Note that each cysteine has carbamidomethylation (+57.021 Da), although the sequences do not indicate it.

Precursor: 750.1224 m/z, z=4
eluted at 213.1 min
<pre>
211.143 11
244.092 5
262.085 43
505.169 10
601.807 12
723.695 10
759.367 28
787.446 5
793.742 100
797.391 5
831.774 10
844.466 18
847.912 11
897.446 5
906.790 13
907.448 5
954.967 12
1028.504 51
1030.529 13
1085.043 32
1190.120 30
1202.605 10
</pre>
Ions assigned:
* 759.367 = y9
* 797.391 = y16^2
* 847.912 = y17^2 +T
* 897.446 = y18^2 +V
* 954.967 = y19^2 +D
* 1028.504 = y20^2 +F
* 1085.043 = y21^2 +I
* 723.695 = y21^3
* 1190.120 = y23^2 +PI
* 793.742 = y23^3
* 262.085 = b2 +TC
* 505.169 = b4 +QD
* 1202.605 = b21-H2O^2
* 211.143 = int(LP)
* 244.092 = int(QD)
Peptide call: TCQDLPIIFDVTHALQNRDPSGAASGGR selected as M+1
Reliability: 85%
Modified residues: only the fixed ones
Monoisotopic mass: 2995.4570 Da
Bond coverage: 10 of 27

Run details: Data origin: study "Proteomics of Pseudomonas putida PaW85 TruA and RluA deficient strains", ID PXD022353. Taxonomy: Pseudomonas putida KT2440. The sample: strain: PaW85 (KT2440 isogenic); material: whole cells; genotype: rluA deletion; medium: M9 glucose + casamino acids; time: mid-log phase. The peptides come from proteins digested with trypsin. Spectrometer: LTQ Orbitrap XL.